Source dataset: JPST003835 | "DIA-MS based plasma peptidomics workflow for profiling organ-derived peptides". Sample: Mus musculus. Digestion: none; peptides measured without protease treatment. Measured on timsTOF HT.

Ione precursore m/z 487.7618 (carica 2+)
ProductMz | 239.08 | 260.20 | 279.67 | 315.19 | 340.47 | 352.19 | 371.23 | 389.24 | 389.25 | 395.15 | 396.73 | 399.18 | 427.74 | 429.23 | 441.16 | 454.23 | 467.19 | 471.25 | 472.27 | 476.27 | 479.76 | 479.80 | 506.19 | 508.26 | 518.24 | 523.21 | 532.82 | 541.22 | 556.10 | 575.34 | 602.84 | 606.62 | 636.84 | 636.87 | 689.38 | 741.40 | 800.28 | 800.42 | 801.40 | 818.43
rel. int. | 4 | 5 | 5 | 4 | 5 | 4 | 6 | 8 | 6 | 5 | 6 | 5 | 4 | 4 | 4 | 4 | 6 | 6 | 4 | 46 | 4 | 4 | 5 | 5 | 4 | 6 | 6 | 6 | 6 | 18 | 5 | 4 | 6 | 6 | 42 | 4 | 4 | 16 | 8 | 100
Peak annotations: 818.43 y7; 476.27 y4; 689.38 y6; 575.34 y5; 800.42 y7-H2O; 389.24 y3; 801.40 y7-NH3; 371.23 y3-H2O; 260.20 y2; 429.23 int VSEL
Proposed sequence: GVENVSELK - confident, 99%
Modifications: none
Precursor mass error: +1.0 ppm
Cleavages seen: 6 of 8
Taxon: Mus musculus
Precursor neutral mass: 973.509 Da